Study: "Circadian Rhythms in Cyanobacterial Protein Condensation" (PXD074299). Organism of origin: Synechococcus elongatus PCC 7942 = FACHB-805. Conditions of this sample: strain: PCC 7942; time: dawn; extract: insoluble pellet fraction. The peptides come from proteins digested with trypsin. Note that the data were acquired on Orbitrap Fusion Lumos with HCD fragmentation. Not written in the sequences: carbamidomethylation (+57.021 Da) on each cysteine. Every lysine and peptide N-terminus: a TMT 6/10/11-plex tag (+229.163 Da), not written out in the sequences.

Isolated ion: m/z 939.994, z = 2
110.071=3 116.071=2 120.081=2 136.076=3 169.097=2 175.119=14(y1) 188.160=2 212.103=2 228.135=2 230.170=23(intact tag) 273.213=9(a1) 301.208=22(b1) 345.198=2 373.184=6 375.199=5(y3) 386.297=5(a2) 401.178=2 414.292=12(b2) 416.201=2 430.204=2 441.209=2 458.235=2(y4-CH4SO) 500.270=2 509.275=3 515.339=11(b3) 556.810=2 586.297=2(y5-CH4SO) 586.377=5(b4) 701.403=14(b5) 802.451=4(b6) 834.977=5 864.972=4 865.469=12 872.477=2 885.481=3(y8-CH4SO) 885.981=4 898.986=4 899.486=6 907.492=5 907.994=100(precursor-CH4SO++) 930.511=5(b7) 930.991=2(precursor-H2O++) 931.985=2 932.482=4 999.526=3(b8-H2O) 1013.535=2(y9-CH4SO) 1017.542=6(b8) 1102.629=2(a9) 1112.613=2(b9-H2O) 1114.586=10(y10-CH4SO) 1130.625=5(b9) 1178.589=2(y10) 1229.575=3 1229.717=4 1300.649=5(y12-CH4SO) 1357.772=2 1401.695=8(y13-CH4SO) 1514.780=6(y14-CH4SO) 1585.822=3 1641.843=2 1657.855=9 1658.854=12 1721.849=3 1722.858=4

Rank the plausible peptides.
ALTADTQSIVQM[+15.9949]AER
Conf.: near certain